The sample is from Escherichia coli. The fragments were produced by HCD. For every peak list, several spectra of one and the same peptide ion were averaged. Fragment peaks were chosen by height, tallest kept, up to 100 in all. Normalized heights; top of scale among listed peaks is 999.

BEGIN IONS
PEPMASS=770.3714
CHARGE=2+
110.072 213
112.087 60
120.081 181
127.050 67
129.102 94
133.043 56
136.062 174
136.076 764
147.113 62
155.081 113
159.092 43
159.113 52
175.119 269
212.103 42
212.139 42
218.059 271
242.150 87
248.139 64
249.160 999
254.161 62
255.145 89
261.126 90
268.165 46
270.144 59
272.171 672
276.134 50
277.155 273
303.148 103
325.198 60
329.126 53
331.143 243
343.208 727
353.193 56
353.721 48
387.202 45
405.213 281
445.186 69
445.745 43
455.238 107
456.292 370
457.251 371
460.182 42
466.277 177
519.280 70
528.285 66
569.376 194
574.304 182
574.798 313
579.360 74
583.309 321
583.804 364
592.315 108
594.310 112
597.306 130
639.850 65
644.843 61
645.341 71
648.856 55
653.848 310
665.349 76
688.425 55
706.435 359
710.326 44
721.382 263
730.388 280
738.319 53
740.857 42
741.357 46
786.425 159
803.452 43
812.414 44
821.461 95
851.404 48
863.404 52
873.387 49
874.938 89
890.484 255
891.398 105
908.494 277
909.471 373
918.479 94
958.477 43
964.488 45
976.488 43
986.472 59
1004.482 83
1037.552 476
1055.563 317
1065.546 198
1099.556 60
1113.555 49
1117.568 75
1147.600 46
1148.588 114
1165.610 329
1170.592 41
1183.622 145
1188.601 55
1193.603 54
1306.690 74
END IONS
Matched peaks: 110.072 [immonium H]; 112.087 [immonium R-NH3]; 120.081 [immonium F]; 136.076 [immonium Y]; 175.119 [y(1)]; 242.150 [IQ internal]; 248.139 [QF-CO internal]; 249.160 [a(2)]; 254.161 [y(2)-H2O]; 255.145 [y(2)-NH3]; 272.171 [y(2)]; 276.134 [QF internal]; 277.155 [b(2)]; 325.198 [y(3)-H2O]; 343.208 [y(3)]; 353.721 [y(6)++]; 387.202 [b(3)-H2O]; 405.213 [b(3)]; 445.745 [y(8)-H3PO4++]; 456.292 [y(4)]; 519.280 [y(9)-H3PO4++]; 569.376 [y(5)]; 583.309 [y(10)-H3PO4++]; 583.804 [y(10)-H3PO4++ isotope]; 639.850 [y(11)-H3PO4++]; 706.435 [y(6)]; 721.382 [parent-H3PO4++]; 803.452 [y(7)-H2O]; 821.461 [y(7)]; 873.387 [b(7)-H3PO4]; 890.484 [y(8)-H3PO4]; 986.472 [b(8)-H3PO4]; 1037.552 [y(9)-H3PO4]; 1099.556 [b(9)-H3PO4]; 1165.610 [y(10)-H3PO4]; 1170.592 [b(10)-H3PO4]
Putative IDs:
1) YIQFS(ph)DHIIAPR [99%]
Modified residues: phosphorylation on S5
Chemical formula: C68H103N18O21P
Monoisotopic mass: 1538.7283 Da
Explained intensity: 54%
Protein's organism: Escherichia coli
Residues whose order the peaks leave open: Y1-I2, F4-S5